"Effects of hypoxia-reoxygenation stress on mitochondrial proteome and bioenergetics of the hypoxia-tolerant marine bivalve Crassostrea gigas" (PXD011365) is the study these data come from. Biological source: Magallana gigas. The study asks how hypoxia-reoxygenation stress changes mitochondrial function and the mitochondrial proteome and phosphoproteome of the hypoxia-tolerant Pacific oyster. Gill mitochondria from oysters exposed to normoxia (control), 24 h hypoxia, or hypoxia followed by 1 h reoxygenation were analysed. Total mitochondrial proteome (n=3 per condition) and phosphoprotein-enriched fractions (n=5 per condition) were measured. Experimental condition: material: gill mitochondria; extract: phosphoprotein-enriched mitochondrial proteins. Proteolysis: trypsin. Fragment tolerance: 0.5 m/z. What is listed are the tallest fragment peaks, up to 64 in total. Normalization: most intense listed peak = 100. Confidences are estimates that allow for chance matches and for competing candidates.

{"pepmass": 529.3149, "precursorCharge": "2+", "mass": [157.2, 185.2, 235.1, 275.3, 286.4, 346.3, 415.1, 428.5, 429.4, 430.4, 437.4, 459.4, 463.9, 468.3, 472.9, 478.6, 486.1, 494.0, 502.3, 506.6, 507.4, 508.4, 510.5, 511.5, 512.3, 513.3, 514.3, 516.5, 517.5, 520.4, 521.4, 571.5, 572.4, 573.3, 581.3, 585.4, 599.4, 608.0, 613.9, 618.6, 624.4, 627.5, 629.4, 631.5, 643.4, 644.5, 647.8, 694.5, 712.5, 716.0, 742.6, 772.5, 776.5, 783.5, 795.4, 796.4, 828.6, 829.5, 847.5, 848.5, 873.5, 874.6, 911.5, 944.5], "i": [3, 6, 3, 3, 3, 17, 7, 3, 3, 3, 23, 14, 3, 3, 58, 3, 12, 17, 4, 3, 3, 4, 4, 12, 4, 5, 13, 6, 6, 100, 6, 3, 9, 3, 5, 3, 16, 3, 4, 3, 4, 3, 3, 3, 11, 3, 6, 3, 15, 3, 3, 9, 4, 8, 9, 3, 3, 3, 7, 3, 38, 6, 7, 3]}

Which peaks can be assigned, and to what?
157.2: a2; 185.2: b2; 275.3: y2; 346.3: y3; 437.4: y8++; 459.4: y4; 468.3: b5-H2O; 494.0: y9++; 520.4: prec-H2O++; 572.4: y5; 573.3: y5 isotope; 581.3: b6-H2O; 599.4: b6; 643.4: y6; 644.5: y6 isotope; 694.5: b7-H2O; 712.5: b7; 772.5: y7; 783.5: b8; 873.5: y8; 874.6: y8 isotope; 911.5: b9

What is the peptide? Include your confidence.
AITEALLAQK (confidence 99%)